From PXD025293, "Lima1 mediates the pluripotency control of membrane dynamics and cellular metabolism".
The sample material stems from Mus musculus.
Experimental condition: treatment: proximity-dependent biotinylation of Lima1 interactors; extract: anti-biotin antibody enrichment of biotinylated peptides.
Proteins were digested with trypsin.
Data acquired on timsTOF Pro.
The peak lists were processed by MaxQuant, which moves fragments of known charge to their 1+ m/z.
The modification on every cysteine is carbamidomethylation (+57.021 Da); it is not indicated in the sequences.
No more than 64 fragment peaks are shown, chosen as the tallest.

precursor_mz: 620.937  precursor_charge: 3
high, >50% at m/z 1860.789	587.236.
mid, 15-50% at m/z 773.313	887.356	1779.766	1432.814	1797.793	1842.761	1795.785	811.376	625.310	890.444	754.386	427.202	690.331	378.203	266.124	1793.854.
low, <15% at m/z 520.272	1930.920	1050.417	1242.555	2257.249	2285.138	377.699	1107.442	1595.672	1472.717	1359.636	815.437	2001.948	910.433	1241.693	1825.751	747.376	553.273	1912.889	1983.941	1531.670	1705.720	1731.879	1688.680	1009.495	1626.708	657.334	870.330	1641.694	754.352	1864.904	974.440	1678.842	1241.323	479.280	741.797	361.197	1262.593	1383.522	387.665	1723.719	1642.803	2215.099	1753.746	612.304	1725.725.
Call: HQLVM[Oxidation]EGYNWCHDR (prob. 0.99)
Elemental formula: C79H113N25O24S2
Theoretical neutral mass: 1859.7832 Da
Bonds covered: 11 of 13
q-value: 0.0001
Ion assignments: 266.124 b_2 | 361.197 b_3-H2O | 427.202 y_3 | 587.236 y_4 | 625.310 b_5 | 741.797 y_11²⁺ | 747.376 b_7-CH4SO | 754.352 b_6 | 773.313 y_5 | 811.376 b_7 | 870.330 y_6-NH3 | 887.356 y_6 | 974.440 b_8 | 1050.417 y_7 | 1107.442 y_8 | 1383.522 y_10 | 1531.670 y_12-CH4SO | 1595.672 y_12 | 1705.720 y_13-H2O | 1723.719 y_13 | 1860.789 parent